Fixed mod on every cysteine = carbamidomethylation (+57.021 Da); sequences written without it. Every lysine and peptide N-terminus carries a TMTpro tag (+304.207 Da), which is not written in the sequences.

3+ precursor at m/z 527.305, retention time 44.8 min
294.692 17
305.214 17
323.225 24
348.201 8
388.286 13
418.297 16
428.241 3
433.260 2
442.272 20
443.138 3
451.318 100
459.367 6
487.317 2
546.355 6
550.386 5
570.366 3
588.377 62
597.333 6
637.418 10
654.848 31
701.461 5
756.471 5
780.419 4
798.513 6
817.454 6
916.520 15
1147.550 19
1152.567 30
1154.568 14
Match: IQM(ox)SYSVK
Confidence: confident, 99%
Molecular formula: C58[13C]14H120N12[15N]4O20S
Calculated mass: 1578.8937 Da
Bonds covered: 6 of 7
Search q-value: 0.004
Species: Homo sapiens
Order not shown by the fragments: M3-S4
Assigned peaks:
294.692 17 unknown
305.214 17 cleaved tag
323.225 24 unknown
348.201 8 unknown
388.286 13 unknown
418.297 16 b1
428.241 3 unknown
433.260 2 unknown
442.272 20 unknown
443.138 3 unknown
451.318 100 y1
459.367 6 unknown
487.317 2 unknown
546.355 6 b2
550.386 5 y2
570.366 3 unknown
588.377 62 unknown
597.333 6 unknown
637.418 10 y3
654.848 31 unknown
701.461 5 unknown
756.471 5 unknown
780.419 4 b4
798.513 6 unknown
817.454 6 unknown
916.520 15 unknown
1147.550 19 unknown
1152.567 30 unknown
1154.568 14 unknown

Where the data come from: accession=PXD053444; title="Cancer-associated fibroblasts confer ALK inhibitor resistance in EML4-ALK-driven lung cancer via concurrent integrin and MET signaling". Sample: Homo sapiens. Experimental condition: run type: fraction series; extract: whole proteome (no phospho-enrichment); tmt channels: vehicle (DMSO) or ALK inhibitor (AL1), monoculture or coculture with fibroblasts, 4 replicates each; fraction: 19. Digestion of the proteins employed trypsin. The instrument was Q Exactive.